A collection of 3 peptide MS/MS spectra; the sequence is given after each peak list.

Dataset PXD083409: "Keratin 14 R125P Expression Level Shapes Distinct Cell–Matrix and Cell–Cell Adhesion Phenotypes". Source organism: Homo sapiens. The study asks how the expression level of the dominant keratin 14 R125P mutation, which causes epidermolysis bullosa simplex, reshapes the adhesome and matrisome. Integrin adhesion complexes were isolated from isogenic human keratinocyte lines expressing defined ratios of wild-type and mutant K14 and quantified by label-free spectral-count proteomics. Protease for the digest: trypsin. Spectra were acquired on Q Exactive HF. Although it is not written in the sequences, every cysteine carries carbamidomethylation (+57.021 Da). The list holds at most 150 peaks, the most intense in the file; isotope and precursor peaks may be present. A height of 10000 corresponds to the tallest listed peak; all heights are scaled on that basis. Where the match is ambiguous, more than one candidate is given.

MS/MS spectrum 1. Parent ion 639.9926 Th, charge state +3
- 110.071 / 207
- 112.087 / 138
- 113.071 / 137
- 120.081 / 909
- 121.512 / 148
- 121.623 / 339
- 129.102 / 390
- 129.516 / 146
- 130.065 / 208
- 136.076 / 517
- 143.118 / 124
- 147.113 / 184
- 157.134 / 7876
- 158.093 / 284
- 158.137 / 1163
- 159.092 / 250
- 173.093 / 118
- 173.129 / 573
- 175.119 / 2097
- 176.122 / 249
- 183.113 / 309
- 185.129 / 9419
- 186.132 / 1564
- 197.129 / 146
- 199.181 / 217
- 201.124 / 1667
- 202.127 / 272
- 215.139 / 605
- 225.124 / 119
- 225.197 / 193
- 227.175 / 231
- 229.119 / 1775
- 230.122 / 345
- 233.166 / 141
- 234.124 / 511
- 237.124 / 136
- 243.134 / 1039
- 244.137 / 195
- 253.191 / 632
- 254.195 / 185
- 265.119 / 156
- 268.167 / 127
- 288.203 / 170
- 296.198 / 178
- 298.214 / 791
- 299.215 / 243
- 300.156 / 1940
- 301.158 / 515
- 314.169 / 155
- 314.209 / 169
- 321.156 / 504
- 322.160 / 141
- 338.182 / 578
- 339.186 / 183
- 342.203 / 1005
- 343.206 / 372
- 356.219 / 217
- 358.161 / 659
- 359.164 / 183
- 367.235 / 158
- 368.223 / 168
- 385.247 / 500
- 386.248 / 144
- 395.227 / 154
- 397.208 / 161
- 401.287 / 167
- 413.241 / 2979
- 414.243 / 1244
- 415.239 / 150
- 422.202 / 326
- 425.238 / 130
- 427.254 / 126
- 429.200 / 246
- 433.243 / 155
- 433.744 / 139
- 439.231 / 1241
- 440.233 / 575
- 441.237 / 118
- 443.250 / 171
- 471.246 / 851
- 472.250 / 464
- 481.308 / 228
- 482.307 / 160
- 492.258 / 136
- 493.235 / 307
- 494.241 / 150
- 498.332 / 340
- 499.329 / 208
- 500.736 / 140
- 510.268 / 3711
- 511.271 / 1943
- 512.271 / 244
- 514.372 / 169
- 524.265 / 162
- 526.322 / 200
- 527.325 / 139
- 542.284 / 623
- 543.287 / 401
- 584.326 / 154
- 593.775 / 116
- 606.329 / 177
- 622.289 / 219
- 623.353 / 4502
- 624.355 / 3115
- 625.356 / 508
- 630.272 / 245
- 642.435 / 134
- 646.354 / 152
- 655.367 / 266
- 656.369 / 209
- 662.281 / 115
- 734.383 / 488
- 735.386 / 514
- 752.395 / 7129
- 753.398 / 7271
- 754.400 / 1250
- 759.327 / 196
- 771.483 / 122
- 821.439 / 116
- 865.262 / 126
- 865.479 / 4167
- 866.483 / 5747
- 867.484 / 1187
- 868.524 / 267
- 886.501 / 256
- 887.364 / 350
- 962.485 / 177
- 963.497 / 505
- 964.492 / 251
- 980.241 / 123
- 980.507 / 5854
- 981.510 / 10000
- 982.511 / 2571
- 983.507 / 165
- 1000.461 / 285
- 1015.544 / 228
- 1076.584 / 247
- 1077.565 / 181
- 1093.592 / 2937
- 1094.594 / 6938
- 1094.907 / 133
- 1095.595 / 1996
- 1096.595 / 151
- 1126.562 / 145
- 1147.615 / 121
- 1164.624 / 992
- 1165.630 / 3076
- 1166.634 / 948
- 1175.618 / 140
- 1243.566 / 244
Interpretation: SLM(+15.99)EQGIQEDEQLLLR
Estimated confidence: good
Molecular formula: C80H136N22O30S; Backbone bonds with an ion: 9 of 15; Protein match: Fermitin family homolog 1 (FERMT1, Q9BQL6); Protein positions: 256-271
Peak identities: 175.12: y1; 201.12: b2; 173.13: a2; 183.11: b2-H2O; 158.09: y1-NH3; 202.13: b2 13C; 886.50: y7; 176.12: y1 13C; 1015.54: y8; 288.20: y2; 514.37: y4; 401.29: y3; 112.09: R-NH3 immonium; 642.44: y5; 662.28: b6

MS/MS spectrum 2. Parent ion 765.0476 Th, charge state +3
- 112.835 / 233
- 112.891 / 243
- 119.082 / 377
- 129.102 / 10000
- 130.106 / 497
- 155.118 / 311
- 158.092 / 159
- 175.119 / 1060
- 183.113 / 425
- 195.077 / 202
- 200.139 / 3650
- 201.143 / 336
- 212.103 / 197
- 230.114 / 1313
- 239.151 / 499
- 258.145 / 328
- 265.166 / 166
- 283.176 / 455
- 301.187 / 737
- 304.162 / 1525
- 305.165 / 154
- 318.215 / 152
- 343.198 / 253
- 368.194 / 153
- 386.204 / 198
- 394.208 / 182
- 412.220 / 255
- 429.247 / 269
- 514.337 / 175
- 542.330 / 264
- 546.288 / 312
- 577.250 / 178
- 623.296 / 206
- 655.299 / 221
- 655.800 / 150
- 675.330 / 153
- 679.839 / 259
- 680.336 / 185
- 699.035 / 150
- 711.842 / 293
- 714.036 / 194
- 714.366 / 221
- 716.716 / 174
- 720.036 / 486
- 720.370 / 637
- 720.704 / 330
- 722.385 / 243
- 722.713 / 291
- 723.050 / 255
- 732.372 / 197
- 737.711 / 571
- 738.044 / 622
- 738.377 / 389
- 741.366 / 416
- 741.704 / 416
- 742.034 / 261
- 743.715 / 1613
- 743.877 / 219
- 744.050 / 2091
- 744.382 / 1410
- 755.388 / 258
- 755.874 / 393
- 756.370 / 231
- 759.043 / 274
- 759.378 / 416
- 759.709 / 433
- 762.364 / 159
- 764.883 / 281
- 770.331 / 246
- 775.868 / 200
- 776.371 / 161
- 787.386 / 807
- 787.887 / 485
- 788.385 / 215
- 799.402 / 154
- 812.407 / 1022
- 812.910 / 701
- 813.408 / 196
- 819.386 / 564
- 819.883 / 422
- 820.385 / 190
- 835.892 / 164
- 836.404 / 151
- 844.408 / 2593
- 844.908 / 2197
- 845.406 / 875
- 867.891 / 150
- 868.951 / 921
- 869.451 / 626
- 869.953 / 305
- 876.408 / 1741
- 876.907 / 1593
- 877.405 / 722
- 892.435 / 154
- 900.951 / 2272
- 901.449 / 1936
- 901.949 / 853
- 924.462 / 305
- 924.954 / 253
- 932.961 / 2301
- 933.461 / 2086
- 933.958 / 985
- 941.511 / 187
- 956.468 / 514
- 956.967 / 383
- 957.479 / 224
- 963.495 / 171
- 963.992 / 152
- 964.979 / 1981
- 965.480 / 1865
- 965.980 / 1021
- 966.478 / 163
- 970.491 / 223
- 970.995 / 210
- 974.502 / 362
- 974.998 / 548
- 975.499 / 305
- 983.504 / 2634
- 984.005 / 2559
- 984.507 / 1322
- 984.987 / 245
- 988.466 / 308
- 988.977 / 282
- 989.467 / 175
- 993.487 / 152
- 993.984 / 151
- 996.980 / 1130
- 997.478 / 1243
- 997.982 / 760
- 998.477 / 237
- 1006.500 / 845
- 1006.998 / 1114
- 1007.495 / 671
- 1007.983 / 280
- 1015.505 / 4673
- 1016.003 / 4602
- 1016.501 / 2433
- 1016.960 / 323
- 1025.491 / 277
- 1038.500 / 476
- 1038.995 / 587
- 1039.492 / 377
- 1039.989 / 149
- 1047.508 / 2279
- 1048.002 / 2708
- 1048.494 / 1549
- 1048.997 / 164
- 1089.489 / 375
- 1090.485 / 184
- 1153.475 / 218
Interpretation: AKTQINSQLRPM(+15.99)M(+15.99)SELEER
Estimated confidence: firm
Molecular formula: C93H161N29O34S2; Backbone bonds with an ion: 15 of 18; Protein match: Laminin subunit gamma-2 (LAMC2, Q13753); Protein positions: 1130-1148
Peak identities: 1015.51: y17-CH4SO++; 1016.00: y17-CH4SO++ 13C; 200.14: b2; 1048.00: y17++ 13C; 844.41: y14-CH4SO++; 1016.50: y17-CH4SO++ 13C2; 932.96: y15++; 1047.51: y17++; 900.95: y15-CH4SO++; 844.91: y14-CH4SO++ 13C; 744.05: precursor-CH4SO+++ 13C; 933.46: y15++ 13C; 964.98: y16-CH4SO++; 901.45: y15-CH4SO++ 13C; 965.48: y16-CH4SO++ 13C; 876.41: y14++; 743.72: precursor-CH4SO+++; 876.91: y14++ 13C; 304.16: y2; 744.38: precursor-CH4SO+++ 13C2; 997.48: y16++ 13C; 996.98: y16++; 175.12: y1; 965.98: y16-CH4SO++ 13C2; 933.96: y15++ 13C2; 845.41: y7-CH4SO; 901.95: y15-CH4SO++ 13C2; 787.39: y13-CH4SO++; 997.98: y16++ 13C2; 301.19: b3; 877.41: y14++ 13C2; 1039.00: y17-H2O++ 13C; 819.39: y13++; 787.89: y13-CH4SO++ 13C; 1038.50: y17-H2O++; 283.18: b3-H2O; 759.71: precursor-H2O+++ 13C2; 183.11: b2-NH3; 819.88: y13++ 13C; 759.38: precursor-H2O+++ 13C; 741.37: y18+++; 741.70: y18+++ 13C; 1039.49: y17-H2O++ 13C2; 1089.49: y9-CH4SO; 201.14: b2 13C; 546.29: y4; 988.47: y16-NH3++; 711.84: y11++; 759.04: precursor-H2O+++; 429.25: b4; 542.33: b5; 742.03: y18+++ 13C2; 679.84: y11-CH4SO++; 412.22: b4-NH3; 343.20: internal-TQI; 998.48: y16++ 13C3; 655.30: y10++; 1153.48: y9; 788.39: y13-CH4SO++ 13C2; 623.30: y10-CH4SO++; 775.87: y12++; 820.39: y13++ 13C2; 680.34: y11-CH4SO++ 13C; 1090.49: y9-CH4SO 13C; 577.25: y9++; 514.34: a5; 966.48: y16-CH4SO++ 13C3; 776.37: y12++ 13C; 762.36: y6; 158.09: y1-NH3; 305.17: y2 13C; 675.33: y5; 655.80: y10++ 13C; 867.89: y14-NH3++; 1039.99: y17-H2O++ 13C3

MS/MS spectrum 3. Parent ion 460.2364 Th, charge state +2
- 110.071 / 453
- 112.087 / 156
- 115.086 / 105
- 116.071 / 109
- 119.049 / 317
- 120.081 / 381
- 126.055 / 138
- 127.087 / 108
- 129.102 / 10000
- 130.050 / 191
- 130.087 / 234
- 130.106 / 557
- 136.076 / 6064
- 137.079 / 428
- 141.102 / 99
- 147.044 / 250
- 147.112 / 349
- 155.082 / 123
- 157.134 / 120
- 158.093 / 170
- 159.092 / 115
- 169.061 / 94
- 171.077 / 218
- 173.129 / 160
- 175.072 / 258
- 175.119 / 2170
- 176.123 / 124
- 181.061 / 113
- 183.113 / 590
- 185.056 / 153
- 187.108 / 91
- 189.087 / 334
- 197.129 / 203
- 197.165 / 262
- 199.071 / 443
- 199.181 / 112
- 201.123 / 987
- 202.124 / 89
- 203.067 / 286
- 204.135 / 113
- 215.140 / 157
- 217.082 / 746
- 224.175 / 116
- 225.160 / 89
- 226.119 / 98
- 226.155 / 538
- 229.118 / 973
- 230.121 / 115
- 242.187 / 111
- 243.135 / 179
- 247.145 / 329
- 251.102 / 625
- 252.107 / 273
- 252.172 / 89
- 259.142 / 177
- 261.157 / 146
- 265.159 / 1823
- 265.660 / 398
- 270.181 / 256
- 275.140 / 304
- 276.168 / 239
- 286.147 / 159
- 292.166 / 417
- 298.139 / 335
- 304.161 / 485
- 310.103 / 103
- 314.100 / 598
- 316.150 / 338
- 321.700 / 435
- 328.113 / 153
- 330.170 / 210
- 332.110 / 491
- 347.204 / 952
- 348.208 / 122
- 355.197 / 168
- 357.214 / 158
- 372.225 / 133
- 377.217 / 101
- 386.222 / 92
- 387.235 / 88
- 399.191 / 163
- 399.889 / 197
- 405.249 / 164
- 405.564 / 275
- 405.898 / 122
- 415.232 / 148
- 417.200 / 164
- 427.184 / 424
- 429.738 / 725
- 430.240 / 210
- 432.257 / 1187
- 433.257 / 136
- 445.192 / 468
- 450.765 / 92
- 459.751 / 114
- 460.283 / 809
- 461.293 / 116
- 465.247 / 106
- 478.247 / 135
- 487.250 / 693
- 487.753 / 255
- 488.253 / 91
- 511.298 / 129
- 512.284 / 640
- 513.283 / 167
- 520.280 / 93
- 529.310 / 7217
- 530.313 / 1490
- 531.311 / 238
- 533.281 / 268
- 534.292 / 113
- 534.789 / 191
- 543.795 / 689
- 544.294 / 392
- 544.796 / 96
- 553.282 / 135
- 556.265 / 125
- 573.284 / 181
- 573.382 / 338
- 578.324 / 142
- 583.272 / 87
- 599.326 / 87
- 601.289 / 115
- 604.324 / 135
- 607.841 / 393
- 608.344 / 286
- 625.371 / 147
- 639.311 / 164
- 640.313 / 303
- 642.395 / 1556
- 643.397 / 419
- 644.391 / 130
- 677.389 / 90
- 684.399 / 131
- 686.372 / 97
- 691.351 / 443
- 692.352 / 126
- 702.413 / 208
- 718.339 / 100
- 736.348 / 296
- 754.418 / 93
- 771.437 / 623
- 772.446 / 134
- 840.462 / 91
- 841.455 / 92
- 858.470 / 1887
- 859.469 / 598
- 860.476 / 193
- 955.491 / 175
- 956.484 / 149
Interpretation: EVSAWATR
Estimated confidence: good
Molecular formula: C40H62N12O13; Backbone bonds with an ion: 6 of 7; Protein match: Nuclear pore complex protein Nup155 (NUP155, O75694); Protein positions: 564-571
Peak identities: 175.12: y1; 201.12: a2; 229.12: b2; 347.20: y3; 691.35: y6; 316.15: b3; 298.14: b3-H2O; 533.28: y4; 276.17: y2; 259.14: y2-NH3; 158.09: y1-NH3; 112.09: R-NH3 immonium; 604.32: y5; 692.35: y6 13C; 176.12: y1 13C; 348.21: y3 13C; 230.12: b2 13C; 159.09: W immonium; 202.12: a2 13C